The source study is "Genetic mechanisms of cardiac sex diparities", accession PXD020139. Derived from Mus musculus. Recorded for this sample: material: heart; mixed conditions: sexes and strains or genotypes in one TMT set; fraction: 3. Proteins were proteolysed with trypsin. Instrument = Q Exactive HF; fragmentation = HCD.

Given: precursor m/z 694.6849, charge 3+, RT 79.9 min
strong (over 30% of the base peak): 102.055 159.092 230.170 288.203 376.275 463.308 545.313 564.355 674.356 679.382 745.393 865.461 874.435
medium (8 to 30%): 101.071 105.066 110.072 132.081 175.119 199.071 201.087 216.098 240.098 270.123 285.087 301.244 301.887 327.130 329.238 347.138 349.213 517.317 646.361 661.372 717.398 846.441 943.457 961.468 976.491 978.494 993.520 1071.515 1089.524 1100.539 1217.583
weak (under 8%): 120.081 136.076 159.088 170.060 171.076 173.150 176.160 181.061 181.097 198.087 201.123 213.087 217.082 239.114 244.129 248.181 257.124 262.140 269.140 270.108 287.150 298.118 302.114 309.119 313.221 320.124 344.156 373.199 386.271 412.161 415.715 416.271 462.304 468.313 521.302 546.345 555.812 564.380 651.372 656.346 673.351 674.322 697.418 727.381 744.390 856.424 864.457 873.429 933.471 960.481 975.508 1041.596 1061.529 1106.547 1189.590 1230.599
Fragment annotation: 101.07 (imm(Q)), 102.06 (imm(E)), 159.09 (imm(W)), 198.09 (internal-SQ-H2O), 199.07 (internal-SE-H2O), 201.09 (internal-EA), 216.10 (internal-SQ), 217.08 (internal-SE), 230.17 (whole tag), 257.12 (internal-QQ), 301.24 (a1), 302.11 (internal-WD), 329.24 (b1), 344.16 (internal-SQQ), 376.28 (y1), 416.27 (b2), 463.31 (y2), 517.32 (a3), 545.31 (b3), 546.35 (y3-H2O), 564.36 (y3), 646.36 (a4), 656.35 (b4-H2O), 661.37 (y4-H2O), 674.36 (b4), 679.38 (y4), 717.40 (a5), 727.38 (b5-H2O), 745.39 (b5), 846.44 (a6), 856.42 (b6-H2O), 865.46 (y5), 874.44 (b6), 933.47 (a7), 943.46 (b7-H2O), 961.47 (b7), 975.51 (y6-H2O), 976.49 (y6-NH3), 993.52 (y6), 1061.53 (a8), 1071.52 (b8-H2O), 1089.52 (b8), 1189.59 (a9), 1217.58 (b9)
Top candidate: [TMT6plex]-VSEEAESQQWDTSK[TMT6plex]
Confidence: secure, 99%
Modified residues: a TMT 6/10/11-plex tag on the N-terminus and a TMT 6/10/11-plex tag on K14; Chemical formula: C83[13C]8H142N20[15N]2O33; Monoisotopic mass: 2081.0319 Da; Error: +0.5 ppm; Share of listed intensity explained: 75%; Cleavages seen: 13 of 13; Protein match: Spectrin beta chain, non-erythrocytic 1 (Sptbn1, Q62261); Order taken from the database: none